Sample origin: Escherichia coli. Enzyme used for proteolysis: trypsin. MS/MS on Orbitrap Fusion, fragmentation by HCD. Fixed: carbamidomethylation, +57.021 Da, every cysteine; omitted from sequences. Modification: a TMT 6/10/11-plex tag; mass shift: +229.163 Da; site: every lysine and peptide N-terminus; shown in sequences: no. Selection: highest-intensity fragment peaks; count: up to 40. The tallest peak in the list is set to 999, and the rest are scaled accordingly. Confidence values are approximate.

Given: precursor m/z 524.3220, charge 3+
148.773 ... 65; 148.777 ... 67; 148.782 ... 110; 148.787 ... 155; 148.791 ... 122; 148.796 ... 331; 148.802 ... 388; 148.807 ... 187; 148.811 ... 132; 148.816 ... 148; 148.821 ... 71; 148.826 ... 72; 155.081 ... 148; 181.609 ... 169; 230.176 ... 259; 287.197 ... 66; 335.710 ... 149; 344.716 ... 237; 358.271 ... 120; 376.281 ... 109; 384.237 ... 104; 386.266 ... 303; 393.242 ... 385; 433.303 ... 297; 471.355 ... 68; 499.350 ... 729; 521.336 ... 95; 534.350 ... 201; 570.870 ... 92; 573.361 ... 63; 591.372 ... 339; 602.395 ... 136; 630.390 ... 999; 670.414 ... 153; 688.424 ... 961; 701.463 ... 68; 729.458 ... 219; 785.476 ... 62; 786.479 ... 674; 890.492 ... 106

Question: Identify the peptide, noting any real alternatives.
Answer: GVLMVGPPGTGK
Match confidence: almost certain

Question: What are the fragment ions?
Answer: 155.081 -> int GP, 287.197 -> b1, 335.710 -> y5-H2O++, 344.716 -> y5++, 358.271 -> a2, 376.281 -> y1, 384.237 -> y6-H2O++, 386.266 -> b2, 393.242 -> y6++, 433.303 -> y2, 471.355 -> a3, 499.350 -> b3, 534.350 -> y3, 573.361 -> y4-H2O, 591.372 -> y4, 602.395 -> a4, 630.390 -> b4, 670.414 -> y5-H2O, 688.424 -> y5, 701.463 -> a5, 729.458 -> b5, 785.476 -> y6, 786.479 -> b6

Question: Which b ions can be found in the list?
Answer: b1, b2, b3, b4, b5 and b6.

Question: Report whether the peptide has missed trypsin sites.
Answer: Missed sites: 0.

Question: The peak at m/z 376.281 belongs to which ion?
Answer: The identity of the m/z 376.281 peak is y1: the last residue (K), charge 1+.

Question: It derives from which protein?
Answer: ATP-dependent zinc metalloprotease FtsH (ftsH, Q8X9L0), residues 187 to 198.